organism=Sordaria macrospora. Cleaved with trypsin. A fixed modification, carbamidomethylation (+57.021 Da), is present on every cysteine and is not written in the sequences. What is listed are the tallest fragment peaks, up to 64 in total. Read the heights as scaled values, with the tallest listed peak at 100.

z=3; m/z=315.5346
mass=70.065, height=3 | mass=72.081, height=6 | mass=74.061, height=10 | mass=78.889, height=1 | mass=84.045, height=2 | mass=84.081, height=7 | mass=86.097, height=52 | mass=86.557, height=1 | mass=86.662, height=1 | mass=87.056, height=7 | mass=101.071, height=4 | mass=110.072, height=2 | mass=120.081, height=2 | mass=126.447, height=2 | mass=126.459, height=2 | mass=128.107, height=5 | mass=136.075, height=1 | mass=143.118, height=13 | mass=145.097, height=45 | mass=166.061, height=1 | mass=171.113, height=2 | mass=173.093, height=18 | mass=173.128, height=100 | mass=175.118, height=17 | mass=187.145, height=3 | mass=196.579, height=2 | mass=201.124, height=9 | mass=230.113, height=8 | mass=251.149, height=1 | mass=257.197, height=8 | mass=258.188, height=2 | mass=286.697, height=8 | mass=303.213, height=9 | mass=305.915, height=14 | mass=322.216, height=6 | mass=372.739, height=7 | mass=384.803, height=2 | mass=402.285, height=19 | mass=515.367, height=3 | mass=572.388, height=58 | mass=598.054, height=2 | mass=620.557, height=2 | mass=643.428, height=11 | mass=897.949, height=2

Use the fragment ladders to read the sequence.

Precursor m/z 315.5346 at 3+ works out to 943.582 Da neutral mass.

The y series goes from the C-terminus, and its starting value is water plus a proton (19.018):
y1 175.118: +156.100 = R
y2 303.213: +128.095 = K
y3 402.285: +99.072 = V
y4 515.367: +113.082 = L/I
y5 572.388: +57.021 = G
y6 643.428: +71.040 = A
Beyond the last y ion, up to the whole peptide (MH+): 301.16 = an unresolved gap

From these steps alone: <gap 301.16>AGLVKR. L is written for L/I.

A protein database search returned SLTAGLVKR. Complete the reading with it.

SLT accounts for the 301.16 gap (calc. 301.164).
Total: 943.581 Da calculated, 943.582 Da from the precursor.

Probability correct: 99%
Annotated peaks: a2 (173.128), y5 (572.388), immonium L/I (86.097), internal-TA-CO (145.097), y3 (402.285), internal-TA (173.093), y1 (175.118), internal-GL-CO (143.118), y6 (643.428), immonium T (74.061), y2 (303.213), b2 (201.124), y5++ (286.697), internal-TAG (230.113), y7++ (372.739), immonium K-NH3 (84.081), immonium V (72.081), y6++ (322.216), y4 (515.367), internal-GL (171.113), y4++ (258.188)